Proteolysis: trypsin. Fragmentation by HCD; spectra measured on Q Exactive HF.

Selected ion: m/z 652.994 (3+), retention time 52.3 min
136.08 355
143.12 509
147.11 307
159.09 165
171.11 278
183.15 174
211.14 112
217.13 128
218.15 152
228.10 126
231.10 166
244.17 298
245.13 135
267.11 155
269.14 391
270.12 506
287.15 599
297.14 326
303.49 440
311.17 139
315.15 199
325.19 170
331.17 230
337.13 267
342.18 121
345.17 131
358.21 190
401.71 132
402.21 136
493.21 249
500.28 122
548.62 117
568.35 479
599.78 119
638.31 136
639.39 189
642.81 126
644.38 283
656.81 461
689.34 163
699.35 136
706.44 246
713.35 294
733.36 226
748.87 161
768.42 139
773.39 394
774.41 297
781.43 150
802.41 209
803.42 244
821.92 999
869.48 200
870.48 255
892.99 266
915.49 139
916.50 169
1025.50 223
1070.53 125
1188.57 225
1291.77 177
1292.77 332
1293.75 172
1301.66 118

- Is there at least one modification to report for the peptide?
  No, there is none to report.

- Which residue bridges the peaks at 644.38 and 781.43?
  For a gap of 137.05, the match is histidine (H), with residue mass 137.06.

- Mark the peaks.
  immonium Y (136.08), y1 (147.11), immonium W (159.09), y2 (218.15), a2 (287.15), b2-H2O (297.14), b2 (315.15), internal-PPF (342.18), b5-H2O (638.31), y11-NH3++ (642.81), y6 (644.38), internal-PPFLYD (733.36), y13++ (773.39), y7 (781.43), y14++ (821.92), y9 (1025.50), y10 (1188.57), y11 (1301.66)

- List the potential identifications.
  QWPPFLYDEHAQNLAK
Reliability: very high, 99%
Likely interfering peptide: VAPEEHPVLLTEAPLNPK (3+, m/z 652.03): b2 (171.11), y2 (244.17), y3 (358.21), y5 (568.35), y6 (639.39), y8 (869.48), y12 (1291.77)